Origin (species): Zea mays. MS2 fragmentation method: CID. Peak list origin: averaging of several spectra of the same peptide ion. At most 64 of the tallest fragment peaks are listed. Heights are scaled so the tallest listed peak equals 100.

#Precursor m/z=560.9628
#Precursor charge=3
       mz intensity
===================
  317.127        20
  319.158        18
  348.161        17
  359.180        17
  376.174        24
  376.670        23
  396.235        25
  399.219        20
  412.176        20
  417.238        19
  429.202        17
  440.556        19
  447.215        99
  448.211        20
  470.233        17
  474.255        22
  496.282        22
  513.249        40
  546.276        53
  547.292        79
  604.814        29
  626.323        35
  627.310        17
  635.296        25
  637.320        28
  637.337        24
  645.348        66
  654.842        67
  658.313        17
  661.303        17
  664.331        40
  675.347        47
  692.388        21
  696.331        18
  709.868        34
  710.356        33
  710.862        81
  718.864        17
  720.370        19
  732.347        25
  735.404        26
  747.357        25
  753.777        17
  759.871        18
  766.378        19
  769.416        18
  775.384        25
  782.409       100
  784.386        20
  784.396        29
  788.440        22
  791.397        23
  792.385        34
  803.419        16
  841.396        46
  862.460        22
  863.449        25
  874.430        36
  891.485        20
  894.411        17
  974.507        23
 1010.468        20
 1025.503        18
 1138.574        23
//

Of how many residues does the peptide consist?
It has 16 residues.

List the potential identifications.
{"IMQGLLDQHVVAGN[Deamidated]GK": "confident, 99%"}

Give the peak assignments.
317.127 is internal MQG, 319.158 is y3, 376.174 is y4, 399.219 is internal GLLD, 447.215 is y5, 448.211 is y5+i, 513.249 is y10²⁺, 546.276 is y6, 626.323 is y12²⁺, 645.348 is y7, 654.842 is y13²⁺, 709.868 is y14-H2O²⁺, 710.356 is y14-NH3²⁺, 718.864 is y14²⁺, 775.384 is y15-H2O²⁺, 782.409 is y8, 784.396 is y15²⁺, 1025.503 is y10, 1138.574 is y11

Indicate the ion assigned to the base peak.
m/z 782.409 is due to y8, that is, the last 8 residues (HVVAGNGK), charge 1+.